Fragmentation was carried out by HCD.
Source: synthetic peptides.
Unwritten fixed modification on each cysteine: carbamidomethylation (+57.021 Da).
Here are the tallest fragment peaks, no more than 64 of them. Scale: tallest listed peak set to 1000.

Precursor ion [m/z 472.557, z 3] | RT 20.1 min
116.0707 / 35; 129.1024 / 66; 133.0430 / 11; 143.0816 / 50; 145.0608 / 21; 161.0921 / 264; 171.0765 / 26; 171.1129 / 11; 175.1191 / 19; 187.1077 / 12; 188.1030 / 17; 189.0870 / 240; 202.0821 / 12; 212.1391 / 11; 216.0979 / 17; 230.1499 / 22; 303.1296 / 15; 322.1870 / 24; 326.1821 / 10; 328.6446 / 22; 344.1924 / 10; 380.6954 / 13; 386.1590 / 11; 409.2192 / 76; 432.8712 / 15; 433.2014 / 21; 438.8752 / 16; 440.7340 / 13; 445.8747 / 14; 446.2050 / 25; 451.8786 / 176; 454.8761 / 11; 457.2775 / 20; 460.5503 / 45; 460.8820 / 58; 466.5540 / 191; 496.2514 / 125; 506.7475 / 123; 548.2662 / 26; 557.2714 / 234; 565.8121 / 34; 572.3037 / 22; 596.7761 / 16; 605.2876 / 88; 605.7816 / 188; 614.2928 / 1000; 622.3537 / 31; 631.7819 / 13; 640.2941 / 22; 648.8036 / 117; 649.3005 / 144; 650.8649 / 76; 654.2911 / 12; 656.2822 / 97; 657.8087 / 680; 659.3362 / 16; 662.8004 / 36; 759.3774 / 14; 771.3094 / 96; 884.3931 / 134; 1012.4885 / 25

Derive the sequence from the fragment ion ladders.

Taking the precursor at m/z 472.557 with its charge of 3+, we get a neutral mass of 1414.649 Da.

y ladder from the C-terminus, baseline water + proton = 19.018:
y1 175.1191: +156.1013 = R
y2 322.1870: +147.0679 = F
y3 409.2192: +87.0322 = S
y4 496.2514: +87.0322 = S
y5 656.2822: +160.0308 = C(+57.02)
y6 771.3094: +115.0272 = D
y7 884.3931: +113.0837 = L/I
y8 1012.4885: +128.0954 = K
Whole peptide (MH+) minus the last y ion: 403.17 = a gap (residues unknown)

b series, read from the N-terminus, beginning at a proton (1.007):
b2 189.0870: +188.0797 = possibly G + M, or S + T (order not shown)
b3 303.1296: +114.0426 = N

b 303.1296 plus y 1012.4885 differs from the neutral mass plus two protons by 101.05 = T

The steps fix <gap 188.0797>NTKLDCSSFR, where a mass stands for residues that they leave open. I and L are not distinguished.

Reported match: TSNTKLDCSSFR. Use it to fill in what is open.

TS weighs 188.080, for the gap of 188.0797.
Calculated mass 1414.651 Da; observed 1414.649 Da.

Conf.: firm, 99%
Peak assignments: 133.0430 is imm(C(cam)); 161.0921 is a2; 171.0765 is b2-H2O; 175.1191 is y1; 188.1030 is internal-NT-CO; 189.0870 is b2; 202.0821 is internal-SN; 212.1391 is internal-TK-H2O; 216.0979 is internal-NT; 230.1499 is internal-TK; 303.1296 is b3; 322.1870 is y2; 326.1821 is internal-NTK-H2O; 328.6446 is y5²⁺; 344.1924 is internal-NTK; 380.6954 is b7²⁺; 386.1590 is y6²⁺; 409.2192 is y3; 438.8752 is y11³⁺; 457.2775 is internal-NTKL; 466.5540 is precursor-H2O³⁺; 496.2514 is y4; 506.7475 is y8²⁺; 548.2662 is y9-H2O²⁺; 557.2714 is y9²⁺; 605.2876 is y10-H2O²⁺; 605.7816 is y10-NH3²⁺; 614.2928 is y10²⁺; 648.8036 is y11-H2O²⁺; 649.3005 is y11-NH3²⁺; 656.2822 is y5; 657.8087 is y11²⁺; 771.3094 is y6; 884.3931 is y7; 1012.4885 is y8